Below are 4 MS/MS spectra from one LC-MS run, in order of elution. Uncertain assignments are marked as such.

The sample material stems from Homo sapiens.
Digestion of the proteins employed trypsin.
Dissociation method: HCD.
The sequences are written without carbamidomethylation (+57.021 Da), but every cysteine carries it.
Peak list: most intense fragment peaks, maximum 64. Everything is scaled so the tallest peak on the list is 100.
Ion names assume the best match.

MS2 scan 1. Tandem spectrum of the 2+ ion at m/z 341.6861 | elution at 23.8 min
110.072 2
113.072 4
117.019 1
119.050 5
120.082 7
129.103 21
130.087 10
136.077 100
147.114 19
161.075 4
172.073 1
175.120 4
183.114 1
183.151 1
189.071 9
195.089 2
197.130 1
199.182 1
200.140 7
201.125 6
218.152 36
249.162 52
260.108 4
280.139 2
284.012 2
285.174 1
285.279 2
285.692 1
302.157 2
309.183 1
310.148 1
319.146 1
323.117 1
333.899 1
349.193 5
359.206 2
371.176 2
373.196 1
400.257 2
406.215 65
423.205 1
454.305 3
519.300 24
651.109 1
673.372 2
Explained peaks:
129.103	y1-H2O
130.087	y1-NH3
136.077	immonium Y
147.114	y1
161.075	int GM-CO
189.071	int GM
200.140	y2-H2O
201.125	y2-NH3
218.152	y2
249.162	a2
260.108	int GMA
302.157	int IGM
349.193	y3
373.196	int IGMA
406.215	y4
519.300	y5
Possible identities:
1) YIGMAK (secure)
Mods: none
Species: Homo sapiens
Neutral mass: 681.358 Da
Stretches of unproven order: none

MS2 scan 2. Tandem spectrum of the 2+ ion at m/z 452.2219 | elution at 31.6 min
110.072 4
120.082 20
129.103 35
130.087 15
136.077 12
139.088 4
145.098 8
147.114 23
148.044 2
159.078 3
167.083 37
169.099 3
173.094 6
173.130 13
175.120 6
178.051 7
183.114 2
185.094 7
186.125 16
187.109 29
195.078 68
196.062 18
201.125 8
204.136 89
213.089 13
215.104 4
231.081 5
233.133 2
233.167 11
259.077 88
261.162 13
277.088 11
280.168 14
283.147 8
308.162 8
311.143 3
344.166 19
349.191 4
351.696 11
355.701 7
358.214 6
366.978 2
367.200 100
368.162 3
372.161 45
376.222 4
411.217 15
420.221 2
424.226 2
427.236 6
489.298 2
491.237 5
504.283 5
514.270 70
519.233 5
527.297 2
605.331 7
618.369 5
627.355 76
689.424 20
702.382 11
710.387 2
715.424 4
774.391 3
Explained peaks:
120.082	immonium F
129.103	y1-H2O
130.087	y1-NH3
136.077	immonium Y
147.114	y1
186.125	y2-H2O
187.109	y2-NH3
204.136	y2
213.089	b2-CH4SO
233.167	int LF-CO
259.077	b2-H2O
261.162	int LF
277.088	b2
283.147	int FY-CO
311.143	int FY
349.191	y3-H2O
367.200	y3
368.162	int FYG
372.161	b3-H2O
420.221	precursor-CH4SO^2
424.226	int LFY
514.270	y4
519.233	b4-H2O
627.355	y5
774.391	y6
Possible identities:
1) EM(ox)LFYGK (secure)
Mods: oxidation on M2
Species: Homo sapiens
Neutral mass: 902.429 Da
Stretches of unproven order: none

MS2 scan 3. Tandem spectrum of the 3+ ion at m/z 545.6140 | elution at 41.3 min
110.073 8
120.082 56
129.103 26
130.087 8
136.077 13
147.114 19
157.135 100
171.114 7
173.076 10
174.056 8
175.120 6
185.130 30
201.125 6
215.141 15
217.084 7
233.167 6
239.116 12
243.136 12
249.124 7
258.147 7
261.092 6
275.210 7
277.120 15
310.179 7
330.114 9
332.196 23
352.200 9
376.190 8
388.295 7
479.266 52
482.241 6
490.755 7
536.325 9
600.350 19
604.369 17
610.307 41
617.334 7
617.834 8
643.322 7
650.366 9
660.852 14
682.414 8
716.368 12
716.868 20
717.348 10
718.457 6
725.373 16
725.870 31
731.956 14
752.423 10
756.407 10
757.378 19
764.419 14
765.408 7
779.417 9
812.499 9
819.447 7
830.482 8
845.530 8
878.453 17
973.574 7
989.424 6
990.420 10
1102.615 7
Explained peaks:
110.073	immonium H
120.082	immonium F
129.103	y1-H2O
130.087	y1-NH3
147.114	y1
157.135	a2
185.130	b2
215.141	int IT
239.116	int TH
258.147	y2-NH3
332.196	y3
352.200	int ITH
479.266	y4
536.325	b5
610.307	y5
643.322	b11-H2O^2
650.366	b6
717.348	y12-NH3^2
757.378	y6
764.419	b7
878.453	b8
Possible identities:
1) AITHLNNNFMFGQK (probable)
Mods: none
Neutral mass: 1633.820 Da
Stretches of unproven order: A1-I2, T3-L5, G12-Q13

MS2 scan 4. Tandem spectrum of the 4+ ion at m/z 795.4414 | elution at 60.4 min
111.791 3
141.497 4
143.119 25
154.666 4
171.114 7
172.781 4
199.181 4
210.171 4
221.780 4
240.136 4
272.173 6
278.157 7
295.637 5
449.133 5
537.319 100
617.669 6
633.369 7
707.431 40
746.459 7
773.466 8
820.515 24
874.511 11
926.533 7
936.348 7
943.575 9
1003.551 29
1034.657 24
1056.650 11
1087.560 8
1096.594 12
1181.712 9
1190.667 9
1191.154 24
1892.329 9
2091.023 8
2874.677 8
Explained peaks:
143.119	a2
171.114	b2
278.157	y2
633.369	y5
746.459	y6
874.511	y7
1003.551	y26^3
1087.560	b20-H2O^2
1096.594	b20^2
1190.667	y20^2
Possible identities:
1) AVGESVQKPLDYYRVNLTGTIQLLEIMK (uncertain)
Neutral mass: 3177.736 Da